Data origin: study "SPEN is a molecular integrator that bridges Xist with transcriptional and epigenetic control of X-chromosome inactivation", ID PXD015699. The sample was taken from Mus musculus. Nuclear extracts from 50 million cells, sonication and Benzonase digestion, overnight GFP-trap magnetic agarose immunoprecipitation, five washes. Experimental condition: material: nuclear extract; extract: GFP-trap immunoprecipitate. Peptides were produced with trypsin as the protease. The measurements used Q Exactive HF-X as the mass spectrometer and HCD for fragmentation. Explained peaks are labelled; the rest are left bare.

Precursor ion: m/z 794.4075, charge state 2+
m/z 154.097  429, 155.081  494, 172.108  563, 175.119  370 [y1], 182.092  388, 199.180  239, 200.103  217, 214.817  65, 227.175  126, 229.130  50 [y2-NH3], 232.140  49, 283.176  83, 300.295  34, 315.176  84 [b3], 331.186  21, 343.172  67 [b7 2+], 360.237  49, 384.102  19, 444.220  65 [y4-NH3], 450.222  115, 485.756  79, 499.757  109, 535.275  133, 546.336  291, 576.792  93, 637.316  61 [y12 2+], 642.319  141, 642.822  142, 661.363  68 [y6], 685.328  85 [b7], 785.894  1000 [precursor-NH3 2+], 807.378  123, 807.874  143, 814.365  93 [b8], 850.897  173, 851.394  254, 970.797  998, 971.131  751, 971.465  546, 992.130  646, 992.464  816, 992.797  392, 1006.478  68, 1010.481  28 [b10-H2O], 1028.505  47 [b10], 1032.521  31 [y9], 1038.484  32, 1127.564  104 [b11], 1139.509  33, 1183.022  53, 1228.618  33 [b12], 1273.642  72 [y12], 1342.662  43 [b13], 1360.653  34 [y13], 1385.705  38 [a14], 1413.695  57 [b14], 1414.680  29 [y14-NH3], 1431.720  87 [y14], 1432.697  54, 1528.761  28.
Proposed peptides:
  RASPGSEELTVTNAR 99%
Mass error: -0.5 ppm
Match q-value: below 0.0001
Neutral mass: 1586.800 Da
Residues whose order the peaks leave open: P4-S6